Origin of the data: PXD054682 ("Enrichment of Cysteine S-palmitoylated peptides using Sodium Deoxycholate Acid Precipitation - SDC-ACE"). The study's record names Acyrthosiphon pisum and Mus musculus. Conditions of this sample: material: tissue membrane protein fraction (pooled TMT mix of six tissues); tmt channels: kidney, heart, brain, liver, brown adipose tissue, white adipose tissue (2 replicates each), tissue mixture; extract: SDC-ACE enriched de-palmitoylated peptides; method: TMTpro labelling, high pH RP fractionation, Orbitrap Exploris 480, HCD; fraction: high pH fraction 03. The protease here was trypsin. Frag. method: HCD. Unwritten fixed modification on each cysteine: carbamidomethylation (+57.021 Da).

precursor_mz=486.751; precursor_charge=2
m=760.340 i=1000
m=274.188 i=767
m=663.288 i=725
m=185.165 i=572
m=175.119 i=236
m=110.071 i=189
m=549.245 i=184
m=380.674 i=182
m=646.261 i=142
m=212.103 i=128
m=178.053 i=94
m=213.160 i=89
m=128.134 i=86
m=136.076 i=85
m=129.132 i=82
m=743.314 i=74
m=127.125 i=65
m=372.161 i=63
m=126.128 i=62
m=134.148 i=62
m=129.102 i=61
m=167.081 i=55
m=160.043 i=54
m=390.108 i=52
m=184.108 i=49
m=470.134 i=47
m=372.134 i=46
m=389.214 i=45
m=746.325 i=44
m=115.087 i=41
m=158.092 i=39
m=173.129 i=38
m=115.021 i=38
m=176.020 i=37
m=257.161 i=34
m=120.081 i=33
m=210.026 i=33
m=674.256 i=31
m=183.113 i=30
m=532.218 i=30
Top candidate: LVPNCDVR
Estimated confidence: 0.99
Formula: C40H69N13O13S; Monoisotopic mass: 971.4859 Da; Matched intensity: 78%; Cleavages seen: 6 of 7; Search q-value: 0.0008; Protein: Hexokinase HKDC1 (Hkdc1, Q91W97); Residues: 434-441; Taxon: Mus musculus; Stretches of unproven order: L1-V2
Assigned peaks: 175.119 = y1, 274.188 = y2, 389.214 = y3, 549.245 = y4, 663.288 = y5, 760.340 = y6, 380.674 = y6^2+, 213.160 = b2, 158.092 = y1-NH3, 257.161 = y2-NH3, 532.218 = y4-NH3, 646.261 = y5-NH3, 743.314 = y6-NH3, 372.161 = y6-NH3^2+, 185.165 = a2, 184.108 = internal PN-CO, 212.103 = internal PN, 372.134 = internal PNC, 390.108 = internal NCD